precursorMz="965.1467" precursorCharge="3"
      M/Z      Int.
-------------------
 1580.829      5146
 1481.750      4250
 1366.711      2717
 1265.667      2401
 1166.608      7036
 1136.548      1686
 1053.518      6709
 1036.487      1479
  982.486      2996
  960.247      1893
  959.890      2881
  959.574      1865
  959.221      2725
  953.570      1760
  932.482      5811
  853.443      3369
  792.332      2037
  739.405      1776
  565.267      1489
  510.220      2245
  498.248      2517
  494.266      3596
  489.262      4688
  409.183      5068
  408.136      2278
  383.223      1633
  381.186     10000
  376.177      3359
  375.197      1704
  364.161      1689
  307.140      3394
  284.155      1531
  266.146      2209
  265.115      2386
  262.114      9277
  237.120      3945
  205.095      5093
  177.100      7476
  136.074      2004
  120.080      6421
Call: GFGFITYEDPSVVDTVIAENHIINDK
Chance of being right: 99%
Alternative assignments: -
PTMs: none
Chemical formula: C131H197N31O43
Calculated monoisotopic mass: 2892.4182 Da
Error: +0.0 ppm
Matched intensity: 80%
Bond coverage: 15 of 25
Precursor neutral mass: 2892.418 Da
Order taken from the database: G1-F2, I5-D9, P10-V12, H21-I22, N24-K26
Matched peaks:
120.080,imm. F
136.074,imm. Y
177.100,a2
205.095,b2
237.120,internal-TY-CO
262.114,b3
265.115,internal-TY
266.146,internal-PSV-H2O
284.155,internal-PSV
376.177,y3
381.186,a4
383.223,internal-PSVV
408.136,internal-YED
409.183,b4
489.262,y4
498.248,internal-PSVVD
739.405,y6
853.443,y7
932.482,y17++
982.486,y8
1036.487,y9-NH3
1053.518,y9
1166.608,y10
1265.667,y11
1366.711,y12
1481.750,y13
1580.829,y14

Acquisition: The study identifies Nicotiana benthamiana proteins that bind RNA fragments or signal sequences involved in selective small-RNA accumulation. RNA baits were used to trap interacting proteins, which were then identified by LC-MS/MS. Sample details: organism: Nicotiana benthamiana. The sample was digested using trypsin. How were the spectra acquired? On Orbitrap Exploris 480, using HCD.